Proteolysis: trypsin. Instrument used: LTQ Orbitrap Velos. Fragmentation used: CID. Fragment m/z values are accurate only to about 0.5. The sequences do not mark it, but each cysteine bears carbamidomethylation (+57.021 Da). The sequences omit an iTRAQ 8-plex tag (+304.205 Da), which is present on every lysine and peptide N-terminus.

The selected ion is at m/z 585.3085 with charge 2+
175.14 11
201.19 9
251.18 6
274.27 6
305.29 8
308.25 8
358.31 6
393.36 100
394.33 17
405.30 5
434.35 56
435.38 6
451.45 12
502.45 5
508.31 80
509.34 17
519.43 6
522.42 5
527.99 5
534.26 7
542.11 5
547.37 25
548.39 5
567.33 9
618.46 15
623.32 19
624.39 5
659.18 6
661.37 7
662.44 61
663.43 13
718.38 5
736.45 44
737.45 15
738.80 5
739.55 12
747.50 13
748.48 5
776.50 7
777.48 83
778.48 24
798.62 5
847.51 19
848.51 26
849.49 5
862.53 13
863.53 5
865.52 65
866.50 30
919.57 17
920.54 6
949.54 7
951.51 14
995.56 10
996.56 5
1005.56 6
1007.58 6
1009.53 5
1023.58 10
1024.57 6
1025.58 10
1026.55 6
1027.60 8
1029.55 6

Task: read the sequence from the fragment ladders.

Precursor m/z 585.3085, charge 2+, neutral mass 1168.602 Da.

We read the y series from the C-terminus, starting from water plus a proton (19.018):
y1 175.14: +156.12 = R
y3 393.36: +218.22 = possibly A + F, or A + M(+15.99), or M + S (order not shown)
y4 508.31: +114.95 = D
y5 623.32: +115.01 = D
y6 736.45: +113.13 = L/I
Subtracting the last y ion from MH+: 433.16 = E with the terminal +304.21

Stepping through the b ions from the N-terminus, beginning from a proton (1.007):
b1 434.35: +433.34 = E with the terminal +304.21
b2 547.37: +113.02 = L/I
b3 662.44: +115.07 = D
b4 777.48: +115.04 = D
b5 848.51: +71.03 = A
b6 995.56: +147.05 = F
Whole peptide (MH+, less water) minus the last b ion: 156.04 = R

Peptide match ELDDAFR; calc. mass 1168.603 Da. The steps do not tell L from I, so the letters chosen there are not shown by the ladders.

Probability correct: 98%
Matched peaks: 175.14: y1; 305.29: y2-NH3; 393.36: y3; 394.33: y3 M+1; 434.35: b1; 435.38: b1 M+1; 508.31: y4; 509.34: y4 M+1; 519.43: a2; 547.37: b2; 548.39: b2 M+1; 623.32: y5; 624.39: y5 M+1; 662.44: b3; 663.43: b3 M+1; 718.38: y6-H2O; 736.45: y6; 737.45: y6 M+1; 777.48: b4; 778.48: b4 M+1; 848.51: b5; 849.49: b5 M+1; 995.56: b6; 996.56: b6 M+1